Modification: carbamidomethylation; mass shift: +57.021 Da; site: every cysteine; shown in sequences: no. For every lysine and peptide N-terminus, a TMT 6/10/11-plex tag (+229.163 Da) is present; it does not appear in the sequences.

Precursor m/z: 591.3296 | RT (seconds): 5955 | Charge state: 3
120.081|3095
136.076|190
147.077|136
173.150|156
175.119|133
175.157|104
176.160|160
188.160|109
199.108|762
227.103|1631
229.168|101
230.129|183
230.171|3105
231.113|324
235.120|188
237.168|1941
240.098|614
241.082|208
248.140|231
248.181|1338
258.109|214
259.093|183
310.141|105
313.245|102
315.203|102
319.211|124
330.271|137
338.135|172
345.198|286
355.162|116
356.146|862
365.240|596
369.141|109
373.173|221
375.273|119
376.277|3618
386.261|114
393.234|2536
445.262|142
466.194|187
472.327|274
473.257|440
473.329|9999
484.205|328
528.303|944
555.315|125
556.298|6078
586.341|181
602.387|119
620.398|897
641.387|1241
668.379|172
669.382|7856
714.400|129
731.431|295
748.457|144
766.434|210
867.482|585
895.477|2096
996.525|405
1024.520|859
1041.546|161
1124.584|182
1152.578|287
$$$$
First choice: YYLPEEQFPK
Certainty: almost certain
Modifications: only the fixed ones
Chemical formula: C80[13C]8H128N14[15N]2O22
Mass error: +4.0 ppm
Explained intensity: 89%
Backbone bonds with an ion: 9 of 9
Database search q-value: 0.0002
Neutral mass: 1770.967 Da
Fragment matches: Imm-F 120.081 | Imm-Y 136.076 | int. PE-CO 199.108 | int. PE 227.103 | intact tag 230.171 | y2++ 237.168 | int. EQ-H2O 240.098 | int. EE-H2O 241.082 | int. EQ 258.109 | int. EE 259.093 | int. PEE-H2O 338.135 | int. PEE 356.146 | a1 365.240 | y1 376.277 | b1 393.234 | y2 473.329 | int. PEEQ 484.205 | a2 528.303 | b2 556.298 | y3-H2O 602.387 | y3 620.398 | a3 641.387 | b3 669.382 | y4-NH3 731.431 | y4 748.457 | b4 766.434 | a5 867.482 | b5 895.477 | a6 996.525 | b6 1024.520 | a7 1124.584 | b7 1152.578

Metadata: Origin (species): Mus musculus. Experimental condition: material: spinal cord, Triton X-100 insoluble fraction; extract: 0.5% Triton X-100 insoluble fraction. For digestion, trypsin was used. Instrument for these spectra: Orbitrap Fusion Lumos.